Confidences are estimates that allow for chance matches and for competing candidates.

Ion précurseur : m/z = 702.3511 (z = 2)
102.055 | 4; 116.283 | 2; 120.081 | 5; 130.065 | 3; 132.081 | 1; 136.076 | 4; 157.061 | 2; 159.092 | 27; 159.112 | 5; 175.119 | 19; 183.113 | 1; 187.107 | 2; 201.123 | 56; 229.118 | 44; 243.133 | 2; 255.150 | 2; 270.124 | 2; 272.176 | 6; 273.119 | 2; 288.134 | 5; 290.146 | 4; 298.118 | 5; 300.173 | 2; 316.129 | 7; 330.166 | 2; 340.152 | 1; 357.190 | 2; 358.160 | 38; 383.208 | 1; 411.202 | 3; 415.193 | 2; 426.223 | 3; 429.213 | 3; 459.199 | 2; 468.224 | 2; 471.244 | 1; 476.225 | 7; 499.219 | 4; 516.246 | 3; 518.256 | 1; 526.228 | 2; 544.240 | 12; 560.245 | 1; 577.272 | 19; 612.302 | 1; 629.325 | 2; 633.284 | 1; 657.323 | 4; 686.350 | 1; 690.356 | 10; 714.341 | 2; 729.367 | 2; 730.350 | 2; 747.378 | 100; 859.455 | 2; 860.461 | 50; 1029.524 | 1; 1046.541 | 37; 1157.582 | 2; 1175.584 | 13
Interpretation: DLEWLGLTWDR (0.99)
Mods: none; Formula: C65H94N16O19; Backbone bonds with an ion: 9 of 10; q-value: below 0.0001; Protein match: Glutamate--tRNA ligase 1 (gltX1, A1B0F1); Organism: Paracoccus denitrificans; Neutral mass: 1402.688 Da; Order not shown by the fragments: D1-L2
Fragment matches:
102.055 | 4 [imm(E)]; 116.283 | 2 [none]; 120.081 | 5 [none]; 130.065 | 3 [none]; 132.081 | 1 [none]; 136.076 | 4 [none]; 157.061 | 2 [none]; 159.092 | 27 [imm(W)]; 159.112 | 5 [none]; 175.119 | 19 [y1]; 183.113 | 1 [none]; 187.107 | 2 [none]; 201.123 | 56 [a2]; 229.118 | 44 [b2]; 243.133 | 2 [LE internal]; 255.150 | 2 [none]; 270.124 | 2 [TW-H2O internal]; 272.176 | 6 [none]; 273.119 | 2 [y2-NH3]; 288.134 | 5 [TW internal]; 290.146 | 4 [y2]; 298.118 | 5 [EW-H2O internal]; 300.173 | 2 [none]; 316.129 | 7 [EW internal]; 330.166 | 2 [a3]; 340.152 | 1 [b3-H2O]; 357.190 | 2 [WLG internal]; 358.160 | 38 [b3]; 383.208 | 1 [none]; 411.202 | 3 [LEW-H2O internal]; 415.193 | 2 [none]; 426.223 | 3 [none]; 429.213 | 3 [LEW internal]; 459.199 | 2 [y3-NH3]; 468.224 | 2 [none]; 471.244 | 1 [none]; 476.225 | 7 [y3]; 499.219 | 4 [none]; 516.246 | 3 [a4]; 518.256 | 1 [none]; 526.228 | 2 [b4-H2O]; 544.240 | 12 [b4]; 560.245 | 1 [y4-NH3]; 577.272 | 19 [y4]; 612.302 | 1 [none]; 629.325 | 2 [a5]; 633.284 | 1 [none]; 657.323 | 4 [b5]; 686.350 | 1 [a6]; 690.356 | 10 [y5]; 714.341 | 2 [b6]; 729.367 | 2 [y6-H2O]; 730.350 | 2 [y6-NH3]; 747.378 | 100 [y6]; 859.455 | 2 [none]; 860.461 | 50 [y7]; 1029.524 | 1 [none]; 1046.541 | 37 [y8]; 1157.582 | 2 [y9-H2O]; 1175.584 | 13 [y9]

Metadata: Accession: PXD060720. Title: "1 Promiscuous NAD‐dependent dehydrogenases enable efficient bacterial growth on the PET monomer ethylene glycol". Source species: Paracoccus denitrificans SD1. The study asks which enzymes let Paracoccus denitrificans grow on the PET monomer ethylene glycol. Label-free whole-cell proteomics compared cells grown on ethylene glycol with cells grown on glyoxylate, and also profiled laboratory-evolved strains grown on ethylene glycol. Recorded for this sample: material: cells. Protease used: trypsin. Note that the data were acquired on Orbitrap Exploris 480 with HCD fragmentation.